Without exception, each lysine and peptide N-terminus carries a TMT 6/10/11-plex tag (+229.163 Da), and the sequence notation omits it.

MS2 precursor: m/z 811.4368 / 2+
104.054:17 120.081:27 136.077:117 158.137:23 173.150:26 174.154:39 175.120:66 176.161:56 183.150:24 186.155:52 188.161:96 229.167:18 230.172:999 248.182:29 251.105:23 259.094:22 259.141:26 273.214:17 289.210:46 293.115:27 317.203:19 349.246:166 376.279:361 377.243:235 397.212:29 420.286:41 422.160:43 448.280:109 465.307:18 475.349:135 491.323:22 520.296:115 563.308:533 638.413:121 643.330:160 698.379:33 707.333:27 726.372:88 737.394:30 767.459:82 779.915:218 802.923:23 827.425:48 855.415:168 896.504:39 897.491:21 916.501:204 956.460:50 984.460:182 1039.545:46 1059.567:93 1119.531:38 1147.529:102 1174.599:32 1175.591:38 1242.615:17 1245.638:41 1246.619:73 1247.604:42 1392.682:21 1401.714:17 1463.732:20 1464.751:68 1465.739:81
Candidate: FADYEEYVK 99%
Elemental formula: C71[13C]8H114N12[15N]2O22 | Calculated mass: 1620.8441 Da | Error: +9.2 ppm | Intensity explained: 68% | Bond coverage: 8 of 8 | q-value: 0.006 | Specificity: one end was not made by the enzyme | Order not shown by the fragments: none
Assigned peaks: 120.081 Imm-F | 136.077 Imm-Y | 230.172 tag ion | 259.094 int EE | 293.115 int YE | 349.246 a1 | 376.279 y1 | 377.243 b1 | 420.286 a2 | 422.160 int YEE | 448.280 b2 | 475.349 y2 | 563.308 b3 | 638.413 y3 | 698.379 a4 | 726.372 b4 | 767.459 y4 | 802.923 parent-NH3++ | 827.425 a5 | 855.415 b5 | 896.504 y5 | 956.460 a6 | 984.460 b6 | 1059.567 y6 | 1119.531 a7 | 1147.529 b7 | 1174.599 y7 | 1245.638 y8

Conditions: Digest: trypsin. The fragmentation method was HCD.